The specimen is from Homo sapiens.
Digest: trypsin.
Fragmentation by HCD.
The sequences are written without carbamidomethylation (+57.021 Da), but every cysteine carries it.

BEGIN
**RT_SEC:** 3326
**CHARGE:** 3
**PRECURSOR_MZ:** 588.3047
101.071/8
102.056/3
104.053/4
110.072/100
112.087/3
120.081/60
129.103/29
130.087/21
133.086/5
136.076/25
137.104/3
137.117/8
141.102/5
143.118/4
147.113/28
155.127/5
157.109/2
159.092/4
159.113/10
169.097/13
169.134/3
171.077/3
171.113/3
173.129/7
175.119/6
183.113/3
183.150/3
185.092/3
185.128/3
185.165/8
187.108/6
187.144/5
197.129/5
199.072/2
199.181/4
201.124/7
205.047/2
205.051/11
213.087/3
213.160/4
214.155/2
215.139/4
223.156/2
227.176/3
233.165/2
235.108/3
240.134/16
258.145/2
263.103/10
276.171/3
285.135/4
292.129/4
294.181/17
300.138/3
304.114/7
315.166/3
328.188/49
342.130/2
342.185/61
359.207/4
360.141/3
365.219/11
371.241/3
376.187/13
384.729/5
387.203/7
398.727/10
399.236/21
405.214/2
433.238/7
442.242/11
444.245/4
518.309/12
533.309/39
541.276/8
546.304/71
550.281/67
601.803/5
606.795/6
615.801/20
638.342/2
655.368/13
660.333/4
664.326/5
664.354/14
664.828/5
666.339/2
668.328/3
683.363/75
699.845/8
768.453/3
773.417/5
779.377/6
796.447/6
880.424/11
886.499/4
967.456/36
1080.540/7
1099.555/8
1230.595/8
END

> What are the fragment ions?
mz,ion
147.113,y1 +K
294.181,y2 +F
365.219,y3 +A
183.113,y3²⁺
533.309,y5 +PA
664.354,y6 +M
779.377,y7 +D
880.424,y8 +T
967.456,y9 +S
1080.540,y10 +I
399.236,b3 +RIE
546.304,b4 +F
683.363,b5 +H
342.185,b5²⁺
796.447,b6 +I
398.727,b6²⁺
442.242,b7²⁺ +S
1099.555,b9 +TD
550.281,b9²⁺
1230.595,b10 +M
615.801,b10²⁺
664.326,b11²⁺ +P
699.845,b12²⁺ +A
129.103,y1-H2O
130.087,y1-NH3
276.171,y2-H2O
666.339,b5-NH3
433.238,b7-H2O²⁺
541.276,b9-H2O²⁺
606.795,b10-H2O²⁺
371.241,a3
518.309,a4
655.368,a5
768.453,a6
141.102,int. PA-CO
169.097,int. PA
173.129,int. IS-CO
201.124,int. IS
240.134,int. PAA
285.135,int. FH
300.138,int. MPA
304.114,int. STD
387.203,int. PAAF
102.056,E immonium
104.053,M immonium
110.072,H immonium
112.087,R-NH3 immonium
120.081,F immonium
664.828,b11²⁺+i

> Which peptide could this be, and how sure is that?
RIEFHISTDMPAAFK, firm

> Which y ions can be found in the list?
y1, y2, y3, y5, y6, y7, y8, y9 and y10.

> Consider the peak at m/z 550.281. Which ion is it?
The identity of the m/z 550.281 peak is b9²⁺: the first 9 residues (RIEFHISTD), charge 2+.